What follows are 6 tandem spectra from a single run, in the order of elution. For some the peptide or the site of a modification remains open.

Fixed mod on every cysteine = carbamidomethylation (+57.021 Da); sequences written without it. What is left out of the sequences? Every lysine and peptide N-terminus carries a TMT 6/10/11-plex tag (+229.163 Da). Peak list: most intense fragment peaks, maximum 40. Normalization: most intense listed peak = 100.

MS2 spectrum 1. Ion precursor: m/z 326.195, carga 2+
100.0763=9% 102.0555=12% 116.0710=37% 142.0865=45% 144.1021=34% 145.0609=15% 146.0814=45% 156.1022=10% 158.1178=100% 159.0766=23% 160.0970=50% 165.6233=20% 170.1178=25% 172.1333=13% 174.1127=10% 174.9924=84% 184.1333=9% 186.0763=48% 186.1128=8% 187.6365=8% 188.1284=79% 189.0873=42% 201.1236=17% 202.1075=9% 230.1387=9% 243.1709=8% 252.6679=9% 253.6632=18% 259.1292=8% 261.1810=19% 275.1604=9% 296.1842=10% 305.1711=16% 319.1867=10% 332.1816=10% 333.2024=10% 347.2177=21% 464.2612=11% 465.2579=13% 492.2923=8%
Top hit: unidentified

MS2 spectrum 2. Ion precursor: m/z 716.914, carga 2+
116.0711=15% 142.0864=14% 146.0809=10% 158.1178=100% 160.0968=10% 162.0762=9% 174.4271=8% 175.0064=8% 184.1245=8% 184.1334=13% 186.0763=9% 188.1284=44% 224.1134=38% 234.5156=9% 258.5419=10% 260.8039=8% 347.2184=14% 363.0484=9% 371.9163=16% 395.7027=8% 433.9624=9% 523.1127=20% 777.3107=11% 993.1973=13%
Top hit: unknown

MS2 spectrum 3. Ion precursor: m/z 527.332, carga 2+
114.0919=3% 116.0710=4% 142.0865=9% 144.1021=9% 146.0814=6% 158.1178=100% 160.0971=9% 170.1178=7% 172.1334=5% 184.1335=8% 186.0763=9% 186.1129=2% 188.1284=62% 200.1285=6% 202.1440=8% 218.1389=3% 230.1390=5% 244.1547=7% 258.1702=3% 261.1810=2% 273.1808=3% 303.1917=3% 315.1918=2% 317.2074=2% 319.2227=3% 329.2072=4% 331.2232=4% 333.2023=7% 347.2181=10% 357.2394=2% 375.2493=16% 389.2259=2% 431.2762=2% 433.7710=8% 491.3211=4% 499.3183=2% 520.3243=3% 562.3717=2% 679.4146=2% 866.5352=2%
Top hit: none found

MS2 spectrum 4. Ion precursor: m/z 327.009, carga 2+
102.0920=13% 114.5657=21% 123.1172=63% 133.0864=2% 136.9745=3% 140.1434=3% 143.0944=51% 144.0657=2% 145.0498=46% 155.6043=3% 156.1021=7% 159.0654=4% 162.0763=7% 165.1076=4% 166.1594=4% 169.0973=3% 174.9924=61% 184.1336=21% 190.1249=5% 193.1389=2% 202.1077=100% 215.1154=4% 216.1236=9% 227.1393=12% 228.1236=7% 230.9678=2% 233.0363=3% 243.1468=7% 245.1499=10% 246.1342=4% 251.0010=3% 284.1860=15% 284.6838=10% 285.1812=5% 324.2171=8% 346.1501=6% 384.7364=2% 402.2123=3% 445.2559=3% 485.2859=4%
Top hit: unassigned

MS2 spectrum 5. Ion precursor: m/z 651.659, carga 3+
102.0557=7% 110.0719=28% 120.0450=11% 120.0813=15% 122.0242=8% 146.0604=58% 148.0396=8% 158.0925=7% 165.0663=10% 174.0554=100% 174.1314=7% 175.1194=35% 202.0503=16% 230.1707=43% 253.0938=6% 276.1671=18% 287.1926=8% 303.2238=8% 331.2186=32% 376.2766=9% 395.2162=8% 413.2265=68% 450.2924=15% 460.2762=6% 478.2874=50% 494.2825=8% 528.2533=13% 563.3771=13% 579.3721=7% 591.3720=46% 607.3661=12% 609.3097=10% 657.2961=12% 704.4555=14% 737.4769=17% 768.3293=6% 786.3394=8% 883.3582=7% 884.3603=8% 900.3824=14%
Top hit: unknown

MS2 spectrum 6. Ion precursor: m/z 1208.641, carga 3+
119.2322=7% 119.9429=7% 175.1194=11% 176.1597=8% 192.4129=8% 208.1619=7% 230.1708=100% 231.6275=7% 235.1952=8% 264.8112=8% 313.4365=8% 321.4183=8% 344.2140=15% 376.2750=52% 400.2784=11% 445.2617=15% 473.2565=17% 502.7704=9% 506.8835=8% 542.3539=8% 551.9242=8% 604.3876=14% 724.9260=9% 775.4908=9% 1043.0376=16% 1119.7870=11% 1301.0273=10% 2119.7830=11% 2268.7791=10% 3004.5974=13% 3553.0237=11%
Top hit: unassigned

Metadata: The sample analysed here came from Mus musculus. The sample: strain: C57BL/6 background; material: tibialis anterior muscle; health: mixed: healthy and Duchenne muscular dystrophy models; time: 80 weeks of age; multiplexed genotypes: wild type, mdx, mdx52 (3 mice each); fraction: IEF fraction 60. Protein digestion was performed with trypsin. Fragmentation was carried out by HCD, with Q Exactive as the instrument.